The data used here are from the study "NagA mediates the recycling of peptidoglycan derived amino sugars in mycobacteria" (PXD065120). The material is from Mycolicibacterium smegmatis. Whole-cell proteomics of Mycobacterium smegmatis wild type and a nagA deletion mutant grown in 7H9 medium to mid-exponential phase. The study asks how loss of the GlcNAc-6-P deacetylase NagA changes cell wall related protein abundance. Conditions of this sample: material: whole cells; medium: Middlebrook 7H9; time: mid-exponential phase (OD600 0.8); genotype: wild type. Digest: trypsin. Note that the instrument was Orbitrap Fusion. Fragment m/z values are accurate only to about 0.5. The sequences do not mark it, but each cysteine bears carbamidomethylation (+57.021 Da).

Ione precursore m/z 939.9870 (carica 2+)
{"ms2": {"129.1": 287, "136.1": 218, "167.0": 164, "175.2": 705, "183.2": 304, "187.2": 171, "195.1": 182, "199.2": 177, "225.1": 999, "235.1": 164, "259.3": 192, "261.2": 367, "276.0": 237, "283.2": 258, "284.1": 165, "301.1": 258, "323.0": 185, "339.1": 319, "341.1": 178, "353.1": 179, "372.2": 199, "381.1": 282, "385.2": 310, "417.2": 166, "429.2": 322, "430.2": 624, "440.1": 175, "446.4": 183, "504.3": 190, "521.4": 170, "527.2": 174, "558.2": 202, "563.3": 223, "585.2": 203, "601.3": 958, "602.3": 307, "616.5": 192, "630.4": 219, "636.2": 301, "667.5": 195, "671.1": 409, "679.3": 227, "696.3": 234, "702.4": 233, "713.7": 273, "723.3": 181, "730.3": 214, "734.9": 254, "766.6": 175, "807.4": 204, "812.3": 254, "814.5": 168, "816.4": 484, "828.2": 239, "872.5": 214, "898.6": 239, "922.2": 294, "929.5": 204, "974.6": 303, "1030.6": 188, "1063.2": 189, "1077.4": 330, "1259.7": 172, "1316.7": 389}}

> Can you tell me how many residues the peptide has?
Length: 18 residues.

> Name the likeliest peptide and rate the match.
SHPLQGTQTLAEGIAAER
Reliability: almost certain, 99%
Also possible: none

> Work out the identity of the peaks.
b2 = 225.1 | y1 = 175.2 | y8 = 816.4 | y13 = 1316.7 | y16++ = 828.2 | b5 = 563.3 | y12++ = 630.4 | y9 = 929.5 | y6 = 616.5 | y10 = 1030.6 | y4 = 446.4 | y12 = 1259.7 | b4-H2O = 417.2

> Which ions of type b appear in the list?
b2 and b5.

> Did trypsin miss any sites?
None.

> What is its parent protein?
Nucleotide-binding protein MSMEG_3079/MSMEI_3001 (MSMEG_3079, A0QWV7), residues 111 to 128.